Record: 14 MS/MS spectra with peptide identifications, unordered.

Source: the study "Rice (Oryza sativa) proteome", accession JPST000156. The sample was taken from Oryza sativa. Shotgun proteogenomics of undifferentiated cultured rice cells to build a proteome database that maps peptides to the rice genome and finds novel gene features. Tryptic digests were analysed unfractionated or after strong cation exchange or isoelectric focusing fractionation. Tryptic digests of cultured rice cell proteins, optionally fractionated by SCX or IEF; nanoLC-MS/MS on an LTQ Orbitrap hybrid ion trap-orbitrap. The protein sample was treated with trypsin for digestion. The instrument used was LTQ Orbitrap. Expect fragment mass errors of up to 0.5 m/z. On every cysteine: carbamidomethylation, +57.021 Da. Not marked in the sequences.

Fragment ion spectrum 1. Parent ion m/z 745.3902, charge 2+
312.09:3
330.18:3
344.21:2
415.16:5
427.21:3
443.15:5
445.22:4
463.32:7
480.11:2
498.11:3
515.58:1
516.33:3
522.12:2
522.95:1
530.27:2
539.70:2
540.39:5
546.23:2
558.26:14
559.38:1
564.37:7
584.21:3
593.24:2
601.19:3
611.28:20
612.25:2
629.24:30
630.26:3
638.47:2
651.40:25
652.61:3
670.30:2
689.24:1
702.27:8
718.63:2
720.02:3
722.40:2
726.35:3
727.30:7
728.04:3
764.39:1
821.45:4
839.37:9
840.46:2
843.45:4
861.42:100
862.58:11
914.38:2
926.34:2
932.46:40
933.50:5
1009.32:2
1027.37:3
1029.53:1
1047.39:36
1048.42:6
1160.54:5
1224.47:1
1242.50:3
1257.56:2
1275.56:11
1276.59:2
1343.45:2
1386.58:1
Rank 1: LTDLDAPISTSQTK, probability 99%
Elemental formula: C63H108N16O25
Theoretical neutral mass: 1488.7672 Da
Order not fixed by the main ion series: L1-T2, S11-Q12, T13-K14
Fragment ions:
861.42	y8
932.46	y9
1047.39	y10
629.24	b6
651.40	y6
611.28	b6-H2O
558.26	b5
1275.56	y12
862.58	y8 iso1
839.37	b8
463.32	y4
564.37	y5
1048.42	y10 iso1
933.50	y9 iso1
443.15	b4
1160.54	y11
415.16	a4
821.45	b8-H2O
445.22	y4-H2O
843.45	y8-H2O
330.18	b3
1242.50	b12
1027.37	b10
601.19	a6
726.35	b7
312.09	b3-H2O
630.26	b6 iso1
926.34	b9
1276.59	y12 iso1
638.47	y12(2+)
914.38	y9-H2O
840.46	b8 iso1
612.25	b6-H2O iso1
1257.56	y12-H2O
559.38	b5 iso1

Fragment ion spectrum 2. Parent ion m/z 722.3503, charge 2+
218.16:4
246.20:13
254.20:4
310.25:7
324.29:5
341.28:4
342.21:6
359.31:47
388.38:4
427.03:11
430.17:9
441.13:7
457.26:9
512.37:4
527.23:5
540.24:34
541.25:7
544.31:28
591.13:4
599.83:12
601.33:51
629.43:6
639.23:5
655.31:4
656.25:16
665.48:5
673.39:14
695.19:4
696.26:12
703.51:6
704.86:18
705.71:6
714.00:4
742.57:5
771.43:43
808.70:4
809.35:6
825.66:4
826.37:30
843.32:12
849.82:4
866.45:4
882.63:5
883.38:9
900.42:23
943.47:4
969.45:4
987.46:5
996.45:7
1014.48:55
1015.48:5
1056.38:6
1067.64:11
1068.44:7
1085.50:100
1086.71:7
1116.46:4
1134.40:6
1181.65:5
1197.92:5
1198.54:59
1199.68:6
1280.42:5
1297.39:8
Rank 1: NMLANEGIGSFYK, probability 99%
Elemental formula: C64H98N16O20S
Theoretical neutral mass: 1442.6864 Da
Order not fixed by the main ion series: N5-E6, G7-I8, G9-S10, Y12-K13
Fragment ions:
1085.50	y10
1198.54	y11
1014.48	y9
601.33	y5
359.31	b3
771.43	y7
826.37	b8-NH3
544.31	y4 or b5
900.42	y8 or b9
656.25	b6-NH3
673.39	b6
246.20	b2
843.32	b8
599.83	y11(2+)
457.26	y3
883.38	b9-NH3 or y8-NH3
430.17	b4
996.45	y9-H2O
310.25	y2
1199.68	y11 iso1
342.21	b3-NH3
1134.40	b11
665.48	y12(2+)
987.46	b10
1015.48	y9 iso1
1181.65	y11-NH3
1116.46	b11-H2O
341.28	b3-H2O
655.31	b6-H2O
218.16	a2
969.45	b10-H2O

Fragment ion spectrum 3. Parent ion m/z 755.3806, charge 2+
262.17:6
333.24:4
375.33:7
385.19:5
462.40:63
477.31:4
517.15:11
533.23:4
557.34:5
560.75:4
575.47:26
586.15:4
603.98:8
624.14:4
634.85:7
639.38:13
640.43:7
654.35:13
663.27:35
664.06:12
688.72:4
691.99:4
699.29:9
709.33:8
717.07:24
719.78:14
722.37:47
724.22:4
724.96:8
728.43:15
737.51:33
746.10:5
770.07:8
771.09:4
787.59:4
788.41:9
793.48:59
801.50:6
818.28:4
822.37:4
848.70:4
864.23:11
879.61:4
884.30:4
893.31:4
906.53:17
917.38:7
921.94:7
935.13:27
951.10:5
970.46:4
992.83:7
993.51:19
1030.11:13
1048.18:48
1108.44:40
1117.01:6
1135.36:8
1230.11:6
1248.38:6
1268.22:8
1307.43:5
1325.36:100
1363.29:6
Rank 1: AIGCDSLAFLSLDK, probability 99%
Elemental formula: C66H108N16O22S
Theoretical neutral mass: 1508.7545 Da
Order not fixed by the main ion series: D13-K14
Fragment ions:
1325.36	y12
462.40	y4
793.48	y7
1048.18	b10
722.37	y6
1108.44	y10
663.27	y12(2+)
935.13	b9
575.47	y5
717.07	b7
993.51	y9
906.53	y8
719.78	y13(2+)
654.35	y12-H2O(2+)
517.15	b5
699.29	b7-H2O
788.41	b8
1135.36	b11
603.98	b6
917.38	b9-H2O
634.85	y11(2+)
375.33	y3
262.17	y2
1248.38	b12
1307.43	y12-H2O
557.34	y5-H2O
586.15	b6-H2O

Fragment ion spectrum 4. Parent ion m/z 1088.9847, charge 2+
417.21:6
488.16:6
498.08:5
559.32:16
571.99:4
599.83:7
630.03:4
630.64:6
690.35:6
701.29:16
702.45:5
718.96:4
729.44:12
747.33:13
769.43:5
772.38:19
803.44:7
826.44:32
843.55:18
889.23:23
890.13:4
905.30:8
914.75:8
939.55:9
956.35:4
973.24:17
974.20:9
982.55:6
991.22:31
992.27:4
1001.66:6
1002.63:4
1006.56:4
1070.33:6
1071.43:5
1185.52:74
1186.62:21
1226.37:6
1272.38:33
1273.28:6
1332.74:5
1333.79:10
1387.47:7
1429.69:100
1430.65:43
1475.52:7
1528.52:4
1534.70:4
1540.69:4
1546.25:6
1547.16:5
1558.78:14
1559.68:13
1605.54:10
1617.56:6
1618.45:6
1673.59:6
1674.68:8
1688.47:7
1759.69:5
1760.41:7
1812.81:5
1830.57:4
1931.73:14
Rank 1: GGDSWDEPFPSSAAAAAAAAGGGR selected as M+1, probability 90%
Elemental formula: C92H134N28O34
Theoretical neutral mass: 2174.9617 Da
Order not fixed by the main ion series: G1-D6, P10-S11, A20-R24
Fragment ions:
1429.69	y17
1185.52	y15
1430.65	y17 iso1
826.44	b8-H2O or y11-NH3
991.22	b9
1186.62	y15 iso1
772.38	y10
843.55	y11
973.24	b9-H2O
701.29	y9
559.32	y7
1558.78	y18
747.33	b7
1559.68	y18 iso1
729.44	b7-H2O
1333.79	b13
914.75	y12
1475.52	b15
1618.45	b17 iso1
488.16	y6
1001.66	y13
417.21	y5
1617.56	b17
702.45	y9 iso1
1759.69	b19
1332.74	y16
1812.81	b20-H2O
1528.52	b16-H2O
992.27	b9 iso1
1540.69	y18-H2O
1002.63	y13 iso1

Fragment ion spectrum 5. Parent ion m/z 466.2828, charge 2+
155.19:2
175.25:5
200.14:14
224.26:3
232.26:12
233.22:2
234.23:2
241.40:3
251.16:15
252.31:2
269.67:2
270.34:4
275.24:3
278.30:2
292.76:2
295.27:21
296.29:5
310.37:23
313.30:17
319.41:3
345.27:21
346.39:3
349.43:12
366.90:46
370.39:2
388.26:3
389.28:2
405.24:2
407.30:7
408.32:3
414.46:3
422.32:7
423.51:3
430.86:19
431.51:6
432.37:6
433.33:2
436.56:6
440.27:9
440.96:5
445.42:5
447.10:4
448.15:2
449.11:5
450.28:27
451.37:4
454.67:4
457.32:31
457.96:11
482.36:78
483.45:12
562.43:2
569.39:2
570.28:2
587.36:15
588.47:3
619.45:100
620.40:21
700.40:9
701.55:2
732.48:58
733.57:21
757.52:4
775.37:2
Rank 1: AKLHHLGR, probability 99%
Elemental formula: C41H70N16O9
Theoretical neutral mass: 930.5512 Da
Order not fixed by the main ion series: none
Fragment ions:
619.45	y5
482.36	y4
732.48	y6
366.90	y6(2+)
457.32	parent-H2O(2+)
450.28	b4
310.37	y5(2+)
620.40	y5 iso1
295.27	b3-H2O
345.27	y3
733.57	y6 iso1
430.86	y7(2+)
313.30	b3
587.36	b5
200.14	b2
483.45	y4 iso1
232.26	y2
700.40	b6
175.25	y1
451.37	b4 iso1
757.52	b7
588.47	b5 iso1
701.55	b6 iso1
569.39	b5-H2O

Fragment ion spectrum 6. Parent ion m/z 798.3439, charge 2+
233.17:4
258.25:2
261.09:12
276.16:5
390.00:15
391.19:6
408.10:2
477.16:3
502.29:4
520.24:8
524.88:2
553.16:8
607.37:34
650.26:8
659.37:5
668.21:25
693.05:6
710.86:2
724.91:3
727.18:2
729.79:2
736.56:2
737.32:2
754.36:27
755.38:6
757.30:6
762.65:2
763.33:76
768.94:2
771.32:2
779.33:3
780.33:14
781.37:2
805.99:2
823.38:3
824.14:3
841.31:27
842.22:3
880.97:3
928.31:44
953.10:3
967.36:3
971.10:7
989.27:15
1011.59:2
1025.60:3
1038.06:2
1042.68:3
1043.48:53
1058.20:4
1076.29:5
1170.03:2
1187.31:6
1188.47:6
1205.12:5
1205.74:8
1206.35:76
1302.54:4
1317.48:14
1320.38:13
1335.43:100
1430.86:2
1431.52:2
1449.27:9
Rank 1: FIEYDSSFSEDEK, probability 90%
Elemental formula: C71H98N14O28
Theoretical neutral mass: 1594.6675 Da
Order not fixed by the main ion series: E10-D11
Fragment ions:
1335.43	y11
1206.35	y10
1043.48	y9
928.31	y8
607.37	y5
754.36	y6
841.31	y7
668.21	b5
390.00	b3
989.27	b8
1317.48	y11-H2O
1320.38	b11
261.09	b2
1449.27	b12
553.16	b4
520.24	y4
650.26	b5-H2O
1187.31	b10-H2O
1076.29	b9
276.16	y2
233.17	a2
502.29	y4-H2O
1302.54	b11-H2O
724.91	y12(2+)
823.38	y7-H2O

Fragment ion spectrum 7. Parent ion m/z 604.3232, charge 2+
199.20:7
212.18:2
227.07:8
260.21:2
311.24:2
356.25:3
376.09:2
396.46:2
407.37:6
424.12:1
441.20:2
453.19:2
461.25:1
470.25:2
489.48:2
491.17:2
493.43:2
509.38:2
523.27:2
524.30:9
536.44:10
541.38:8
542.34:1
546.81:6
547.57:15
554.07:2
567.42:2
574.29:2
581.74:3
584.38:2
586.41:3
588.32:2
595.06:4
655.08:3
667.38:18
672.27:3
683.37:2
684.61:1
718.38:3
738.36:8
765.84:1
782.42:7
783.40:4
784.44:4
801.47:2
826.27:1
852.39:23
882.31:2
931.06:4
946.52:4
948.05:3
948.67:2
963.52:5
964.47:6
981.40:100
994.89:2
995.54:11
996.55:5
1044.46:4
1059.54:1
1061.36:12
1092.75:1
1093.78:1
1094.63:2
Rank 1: LIENAMEFLK, probability 99%
Elemental formula: C55H90N12O16S
Theoretical neutral mass: 1206.6318 Da
Order not fixed by the main ion series: F8-L9
Fragment ions:
981.40	y8
852.39	y7
667.38	y5
547.57	y9(2+)
1061.36	b9
536.44	y4
524.30	b5-NH3
227.07	b2
541.38	b5
738.36	y6
199.20	a2
964.47	y8-NH3
407.37	y3
963.52	y8-H2O
1044.46	b9-NH3
356.25	b3
672.27	b6
470.25	b4
491.17	y8(2+)
542.34	b5 iso1

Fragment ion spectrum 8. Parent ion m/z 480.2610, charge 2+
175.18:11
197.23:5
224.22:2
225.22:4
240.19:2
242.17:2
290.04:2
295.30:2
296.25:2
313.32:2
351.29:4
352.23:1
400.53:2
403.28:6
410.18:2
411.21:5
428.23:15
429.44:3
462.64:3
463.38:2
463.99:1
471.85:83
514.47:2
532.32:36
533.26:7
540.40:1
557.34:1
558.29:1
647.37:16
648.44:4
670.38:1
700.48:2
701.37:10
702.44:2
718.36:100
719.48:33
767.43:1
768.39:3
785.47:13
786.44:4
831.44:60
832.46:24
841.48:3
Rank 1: KIADELDR, probability 99%
Elemental formula: C40H70N12O15
Theoretical neutral mass: 958.5084 Da
Order not fixed by the main ion series: none
Fragment ions:
718.36	y6
831.44	y7
532.32	y4
719.48	y6 iso1
832.46	y7 iso1
647.37	y5
428.23	b4
785.47	b7
175.18	y1
701.37	y6-NH3
533.26	y4 iso1
403.28	y3
411.21	b4-NH3
786.44	b7 iso1
648.44	y5 iso1
225.22	b2-NH3
768.39	b7-NH3
242.17	b2
702.44	y6-NH3 iso1
295.30	b3-H2O
670.38	b6
767.43	b7-H2O
557.34	b5

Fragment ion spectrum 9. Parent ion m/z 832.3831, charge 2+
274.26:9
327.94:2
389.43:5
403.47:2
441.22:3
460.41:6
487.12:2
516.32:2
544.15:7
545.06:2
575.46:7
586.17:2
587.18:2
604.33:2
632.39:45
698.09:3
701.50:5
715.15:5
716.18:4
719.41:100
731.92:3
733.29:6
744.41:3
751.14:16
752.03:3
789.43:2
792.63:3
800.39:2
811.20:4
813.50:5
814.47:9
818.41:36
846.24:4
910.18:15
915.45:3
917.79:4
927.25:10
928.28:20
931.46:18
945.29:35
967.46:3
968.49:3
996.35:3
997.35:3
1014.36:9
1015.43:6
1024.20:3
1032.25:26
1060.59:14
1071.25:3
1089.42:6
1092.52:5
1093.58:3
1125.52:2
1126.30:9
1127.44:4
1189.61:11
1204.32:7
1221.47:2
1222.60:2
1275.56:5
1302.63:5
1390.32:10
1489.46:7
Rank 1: SNCLEELVSGDADVR, probability 99%
Elemental formula: C66H110N20O28S
Theoretical neutral mass: 1662.7519 Da
Order not fixed by the main ion series: S1-N2
Fragment ions:
719.41	y7
632.39	y6
818.41	y8
945.29	b8
1032.25	b9
928.28	b8-NH3
931.46	y9
1060.59	y10
1189.61	y11
1390.32	b13
927.25	b8-H2O
274.26	y2
1014.36	b9-H2O
1489.46	b14
575.46	y5
460.41	y4
733.29	b6
1089.42	b10
715.15	b6-H2O
1275.56	b12
1302.63	y12
846.24	b7
731.92	y13(2+)
604.33	b5
586.17	b5-H2O
800.39	y8-H2O

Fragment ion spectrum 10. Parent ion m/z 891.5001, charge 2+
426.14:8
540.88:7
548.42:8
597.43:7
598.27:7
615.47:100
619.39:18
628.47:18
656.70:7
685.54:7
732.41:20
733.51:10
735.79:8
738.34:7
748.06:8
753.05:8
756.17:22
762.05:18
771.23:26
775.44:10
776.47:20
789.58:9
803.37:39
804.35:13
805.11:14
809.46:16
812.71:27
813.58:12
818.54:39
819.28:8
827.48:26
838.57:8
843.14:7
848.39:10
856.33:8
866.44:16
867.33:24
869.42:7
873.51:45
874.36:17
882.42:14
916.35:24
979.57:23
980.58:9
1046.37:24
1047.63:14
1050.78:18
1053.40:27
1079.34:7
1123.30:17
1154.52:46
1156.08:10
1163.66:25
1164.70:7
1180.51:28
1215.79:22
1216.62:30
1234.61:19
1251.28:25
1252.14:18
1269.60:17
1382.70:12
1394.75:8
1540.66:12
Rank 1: KIASLDTHIALACAGLK, probability 99%
Elemental formula: C78H136N22O23S
Theoretical neutral mass: 1780.9869 Da
Order not fixed by the main ion series: A3-S4, A14-K17
Fragment ions:
1154.52	y11
803.37	y8
818.54	b16(2+) or y16-H2O(2+)
1216.62	b12-H2O
1053.40	y10
827.48	y16(2+)
1163.66	b11
916.35	y9
979.57	b9
732.41	y7
1234.61	b12
628.47	b6
619.39	y6
762.05	b15(2+) or y15-H2O(2+)
1269.60	y12
866.44	b8
882.42	parent-H2O(2+)
804.35	y8 iso1
1382.70	y13
1540.66	y15
733.51	y7 iso1
848.39	b8-H2O
980.58	b9 iso1
1394.75	b13
548.42	y5
1164.70	b11 iso1

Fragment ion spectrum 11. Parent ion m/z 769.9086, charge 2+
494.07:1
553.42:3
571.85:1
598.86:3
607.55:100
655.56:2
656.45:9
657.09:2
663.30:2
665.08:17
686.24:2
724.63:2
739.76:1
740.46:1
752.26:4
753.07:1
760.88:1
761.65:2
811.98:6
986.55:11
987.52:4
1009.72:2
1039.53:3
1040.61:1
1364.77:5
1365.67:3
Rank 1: LPDARPLINVCDR, probability 99%
Elemental formula: C65H111N21O20S
Theoretical neutral mass: 1537.8035 Da
Order not fixed by the main ion series: L1-P2, A4-R5, P6-I8, N9-D12
Fragment ions:
607.55	y10(2+)
665.08	y11(2+)
986.55	y8
1364.77	b12
987.52	y8 iso1
1365.67	b12 iso1
553.42	b5
663.30	y5

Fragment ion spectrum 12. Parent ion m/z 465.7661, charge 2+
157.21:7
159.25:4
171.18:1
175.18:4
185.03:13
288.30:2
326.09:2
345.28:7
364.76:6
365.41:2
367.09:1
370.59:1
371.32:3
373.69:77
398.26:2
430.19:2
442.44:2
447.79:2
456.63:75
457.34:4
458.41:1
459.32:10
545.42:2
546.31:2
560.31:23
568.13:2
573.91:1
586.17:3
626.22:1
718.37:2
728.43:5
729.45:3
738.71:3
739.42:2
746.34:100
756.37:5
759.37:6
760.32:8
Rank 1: AIWTNGIR, probability 99%
Elemental formula: C42H67N13O11
Theoretical neutral mass: 929.5083 Da
Order not fixed by the main ion series: A1-I2
Fragment ions:
746.34	y6
373.69	y6(2+)
456.63	parent-H2O(2+)
560.31	y5
185.03	b2
459.32	y4
345.28	y3
756.37	b7
175.18	y1
159.25	imm(W)
371.32	b3
586.17	b5
288.30	y2
739.42	b7-NH3

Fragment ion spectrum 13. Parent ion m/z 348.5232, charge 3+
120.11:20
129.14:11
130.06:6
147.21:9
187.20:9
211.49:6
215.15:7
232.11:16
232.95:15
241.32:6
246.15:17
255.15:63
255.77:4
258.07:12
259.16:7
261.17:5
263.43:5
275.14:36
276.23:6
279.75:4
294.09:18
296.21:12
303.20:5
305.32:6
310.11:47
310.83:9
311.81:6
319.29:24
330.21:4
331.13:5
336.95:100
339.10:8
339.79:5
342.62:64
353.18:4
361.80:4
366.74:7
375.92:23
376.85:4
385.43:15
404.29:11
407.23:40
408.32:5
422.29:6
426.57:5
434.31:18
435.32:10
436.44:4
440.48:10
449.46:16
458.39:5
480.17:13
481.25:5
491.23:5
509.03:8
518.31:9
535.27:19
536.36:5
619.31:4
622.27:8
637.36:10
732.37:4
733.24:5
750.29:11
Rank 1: HHFSQLFK, probability 99%
Elemental formula: C50H70N14O11
Theoretical neutral mass: 1042.5348 Da
Order not fixed by the main ion series: none
Fragment ions:
342.62	parent-H2O(3+)
255.15	b4(2+)
310.11	b5-H2O(2+)
407.23	y3
275.14	b2
319.29	b5(2+)
375.92	b6(2+)
120.11	imm(F)
535.27	y4
294.09	y2
246.15	b4-H2O(2+)
449.46	b7(2+)
385.43	y6(2+)
750.29	b6
129.14	y1-H2O or b2-H2O(2+)
637.36	b5
147.21	y1
622.27	y5
422.29	b3
408.32	y3 iso1
536.36	y4 iso1

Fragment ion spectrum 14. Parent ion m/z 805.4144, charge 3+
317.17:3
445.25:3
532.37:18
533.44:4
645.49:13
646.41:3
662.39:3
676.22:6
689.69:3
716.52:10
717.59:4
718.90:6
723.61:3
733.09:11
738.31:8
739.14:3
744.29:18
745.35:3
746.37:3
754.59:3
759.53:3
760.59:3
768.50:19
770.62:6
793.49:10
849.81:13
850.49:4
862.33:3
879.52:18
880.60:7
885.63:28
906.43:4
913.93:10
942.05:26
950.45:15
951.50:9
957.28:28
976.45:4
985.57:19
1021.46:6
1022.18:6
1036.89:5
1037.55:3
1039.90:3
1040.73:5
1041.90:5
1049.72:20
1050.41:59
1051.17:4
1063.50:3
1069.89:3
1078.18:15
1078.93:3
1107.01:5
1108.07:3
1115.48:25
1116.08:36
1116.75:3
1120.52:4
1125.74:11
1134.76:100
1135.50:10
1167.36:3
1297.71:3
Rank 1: ALMGESSDFVADKIAYALSQGIK, probability 99%
Elemental formula: C107H172N26O35S
Theoretical neutral mass: 2413.2199 Da
Order not fixed by the main ion series: A1-L2, G4-E5, S7-V10, A11-I14
Fragment ions:
1134.76	b22(2+)
1050.41	y20(2+)
885.63	b17(2+)
957.28	y18(2+)
942.05	b18(2+)
1115.48	y21(2+)
1049.72	b20(2+)
985.57	b19(2+)
768.50	b15(2+)
879.52	y8
744.29	y21(3+)
532.37	y5
1078.18	b21(2+)
950.45	y9
645.49	y6
849.81	b16(2+)
1125.74	b22-H2O(2+)
733.09	b14(2+)
913.93	y17(2+)
716.52	y7
951.50	y9 iso1
880.60	y8 iso1
717.59	y7 iso1
533.44	y5 iso1
1037.55	b10
689.69	y13(2+)
445.25	y4
646.41	y6 iso1